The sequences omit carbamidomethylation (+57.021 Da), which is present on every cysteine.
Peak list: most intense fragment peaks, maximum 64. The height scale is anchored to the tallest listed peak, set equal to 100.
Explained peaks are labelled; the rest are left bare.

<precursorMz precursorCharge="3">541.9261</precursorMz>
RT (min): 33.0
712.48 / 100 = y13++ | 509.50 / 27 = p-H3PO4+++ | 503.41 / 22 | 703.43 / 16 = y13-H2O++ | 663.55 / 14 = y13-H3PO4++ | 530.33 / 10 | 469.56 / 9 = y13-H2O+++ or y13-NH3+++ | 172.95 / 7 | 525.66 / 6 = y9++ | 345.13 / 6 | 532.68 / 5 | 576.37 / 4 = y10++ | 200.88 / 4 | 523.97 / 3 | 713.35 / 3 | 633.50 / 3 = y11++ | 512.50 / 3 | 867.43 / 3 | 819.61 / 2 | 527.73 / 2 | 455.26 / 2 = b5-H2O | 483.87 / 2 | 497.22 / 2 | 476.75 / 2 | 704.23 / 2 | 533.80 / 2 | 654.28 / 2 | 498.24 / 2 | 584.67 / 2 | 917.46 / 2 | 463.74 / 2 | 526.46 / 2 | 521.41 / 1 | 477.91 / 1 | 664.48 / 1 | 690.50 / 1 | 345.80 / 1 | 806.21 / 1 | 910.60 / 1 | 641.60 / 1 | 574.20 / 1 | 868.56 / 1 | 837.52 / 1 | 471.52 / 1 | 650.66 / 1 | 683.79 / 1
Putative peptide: TVGTNTPPS(ph)PGFGRR
How sure: 95%
Runners-up: -
Modified residues: phosphorylation on S9 | Calculated mass: 1622.7566 Da | Error: -0.1 ppm | Matched intensity: 63% | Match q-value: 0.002 | Protein: Tensin-1 (Tns1, E9Q0S6) | Location: 1338-1352 | Protein's organism: Mus musculus | Precursor neutral mass: 1622.756 Da | Order not fixed by the main ion series: T1-V2, G3-T4, P7-R15

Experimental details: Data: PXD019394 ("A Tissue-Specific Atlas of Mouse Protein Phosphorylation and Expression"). The sample is from Mus musculus. Part of a tissue atlas of mouse protein expression and phosphorylation across nine tissues. These runs hold brain protein expression profiled by GeLC-MS, with 12 gel slices, and testis phosphoproteome profiled by SCX fractionation and IMAC enrichment, with 12 fractions each injected twice. Recorded for this sample: run type: fraction series; material: testis; extract: phosphopeptides, SCX-IMAC enrichment; fraction: 9. Digested with trypsin. These are CID spectra acquired on LTQ Orbitrap. Fragments were measured at unit resolution, so match them within 0.5 m/z.